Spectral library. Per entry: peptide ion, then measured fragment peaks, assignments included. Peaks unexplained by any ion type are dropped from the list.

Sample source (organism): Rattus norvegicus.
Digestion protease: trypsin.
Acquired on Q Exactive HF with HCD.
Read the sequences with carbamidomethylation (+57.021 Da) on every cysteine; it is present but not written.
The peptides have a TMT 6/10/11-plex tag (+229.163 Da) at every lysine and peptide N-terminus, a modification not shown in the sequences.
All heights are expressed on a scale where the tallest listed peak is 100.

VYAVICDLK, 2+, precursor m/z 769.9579
[1210.668,18] [y8]
[1050.547,22] [b7]
[877.505,19] [y5]
[775.487,15] [b5]
[764.421,18] [y4]
[662.412,25] [b4]
[563.332,39] [b3]
[492.305,21] [b2]
[489.360,50] [y2]
[376.277,61] [y1]
[329.240,46] [b1]
[301.243,21] [a1]
[230.171,100] [whole tag]
[136.076,18] [Imm-Y]
Match probability: 99%

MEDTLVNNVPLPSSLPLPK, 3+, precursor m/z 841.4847
[1277.805,18] [y10]
[1245.636,27] [b9]
[1146.569,27] [b8]
[1067.671,23] [y8]
[1032.524,12] [b7]
[918.483,28] [b6]
[819.414,35] [b5]
[706.330,11] [b4]
[683.467,88] [y4]
[605.278,10] [b3]
[534.338,11] [y8++]
[473.329,100] [y2]
[385.208,8] [LPSS internal]
[376.276,16] [y1]
[272.124,8] [PSS internal]
[254.114,13] [PSS-H2O internal]
[230.171,12] [whole tag]
[229.094,11] [NN internal]
[211.144,21] [PL internal]
[183.150,27] [PL-CO internal]
Match probability: 99%

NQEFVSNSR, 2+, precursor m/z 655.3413
[934.490,15] [b6]
[847.454,36] [b5]
[838.396,15] [y7]
[748.385,37] [b4]
[709.359,23] [y6]
[646.831,54] [precursor-NH3++]
[646.340,24] [precursor-H2O++]
[601.315,44] [b3]
[472.270,19] [b2]
[463.223,15] [y4]
[344.215,29] [b1]
[230.171,93] [whole tag]
[175.119,100] [y1]
[158.092,17] [y1-NH3]
[112.087,17] [Imm-R-NH3]
Match probability: 99%